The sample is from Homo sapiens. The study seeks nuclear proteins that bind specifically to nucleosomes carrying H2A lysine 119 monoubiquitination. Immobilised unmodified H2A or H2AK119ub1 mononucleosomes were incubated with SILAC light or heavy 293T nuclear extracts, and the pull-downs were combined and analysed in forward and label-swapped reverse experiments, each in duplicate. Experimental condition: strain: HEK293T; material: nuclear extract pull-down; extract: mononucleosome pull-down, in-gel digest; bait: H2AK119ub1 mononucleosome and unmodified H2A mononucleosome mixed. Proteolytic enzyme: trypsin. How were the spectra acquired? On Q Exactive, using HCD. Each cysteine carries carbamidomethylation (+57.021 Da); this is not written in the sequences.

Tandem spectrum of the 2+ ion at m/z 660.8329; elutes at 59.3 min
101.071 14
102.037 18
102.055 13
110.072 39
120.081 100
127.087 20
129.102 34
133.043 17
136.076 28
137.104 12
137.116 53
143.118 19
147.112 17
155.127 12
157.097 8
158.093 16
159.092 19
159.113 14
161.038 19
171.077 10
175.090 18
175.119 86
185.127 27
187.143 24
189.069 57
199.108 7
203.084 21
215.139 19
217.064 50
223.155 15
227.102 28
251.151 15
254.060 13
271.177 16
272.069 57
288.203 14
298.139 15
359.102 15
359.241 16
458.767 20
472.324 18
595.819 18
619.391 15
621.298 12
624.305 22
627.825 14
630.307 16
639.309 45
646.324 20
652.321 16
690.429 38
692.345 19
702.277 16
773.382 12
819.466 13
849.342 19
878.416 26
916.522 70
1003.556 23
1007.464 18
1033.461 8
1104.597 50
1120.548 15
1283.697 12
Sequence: M[Oxidation]S[Dehydrated]TSPEAFLALR
How sure: very likely
Alternatives: none close
Modified residues: oxidation on M1 and dehydration on S2; Formula: C58H93N15O18S; Precursor mass error: -2.4 ppm; Intensity explained: 49%; Cleavages seen: 10 of 11; From protein: DNA-dependent protein kinase catalytic subunit (PRKDC, P78527); Residues: 3890-3901; Protein's organism: Homo sapiens; Observed mass: 1319.651 Da
Explained peaks:
  175.12 y1
  288.20 y2
  359.24 y3
  472.32 y4
  619.39 y5
  690.43 y6
  819.47 y7
  916.52 y8
  458.77 y8++
  1003.56 y9
  1104.60 y10
  217.06 b2
  702.28 b7
  849.34 b8
  1033.46 b10
  158.09 y1-NH3
  271.18 y2-NH3
  189.07 a2
  652.32 p-NH3++
  171.08 int S[Dehydrated]T
  185.13 int LA
  199.11 int PE-CO
  227.10 int PE
  298.14 int PEA
  102.06 Imm-E
  120.08 Imm-F